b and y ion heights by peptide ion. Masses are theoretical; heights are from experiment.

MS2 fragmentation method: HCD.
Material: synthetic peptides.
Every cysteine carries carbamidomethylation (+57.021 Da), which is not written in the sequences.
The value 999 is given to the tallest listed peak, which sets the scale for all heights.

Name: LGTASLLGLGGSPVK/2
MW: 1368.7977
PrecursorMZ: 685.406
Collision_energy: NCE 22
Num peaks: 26
147.1128 97 y1
171.1128 34 b2
246.1812 13 y2
272.1605 97 b3
343.1976 72 b4
343.2340 159 y3
430.2660 82 y4
487.2875 129 y5
514.3110 14 y11^2
543.3137 207 b6
544.3090 449 y6
600.3533 80 y13^2
628.8641 46 y14^2
656.3978 280 b7
657.3930 210 y7
713.4192 64 b8
714.4145 999 y8
826.5033 90 b9
827.4985 554 y9
883.5247 31 b10
940.5826 185 y10
1027.6146 326 y11
1098.6517 95 y12
1199.6995 15 y13
1223.6995 61 b14
1256.7208 23 y14

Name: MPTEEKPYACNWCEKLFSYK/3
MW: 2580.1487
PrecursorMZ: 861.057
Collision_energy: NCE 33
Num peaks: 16
147.1128 833 y1
199.1077 349 y3^2
310.1761 533 y2
330.1482 326 b3
397.2082 999 y3
459.1908 298 b4
544.2766 854 y4
657.3607 567 y5
785.4556 309 y6
914.4982 478 y7
933.4211 880 y14^2
997.4686 251 y15^2
1074.5288 936 y8
1177.0350 324 y18^2
1260.6082 245 y9
1374.6511 278 y10

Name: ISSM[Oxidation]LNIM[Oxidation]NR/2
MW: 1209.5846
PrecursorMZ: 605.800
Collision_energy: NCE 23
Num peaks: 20
175.1190 48 y1
201.1234 205 b2
288.1554 25 b3
289.1619 125 y2
388.7078 10 y6^2
435.1908 202 b4
436.1973 366 y3
462.2255 130 y7^2
505.7415 999 y8^2
548.2748 134 b5
549.2575 624 y9^2
662.3178 95 b6
663.3243 590 y5
775.4019 82 b7
776.4083 414 y6
922.4373 33 b8
923.4437 125 y7
1010.4758 272 y8
1036.4802 16 b9
1097.5078 204 y9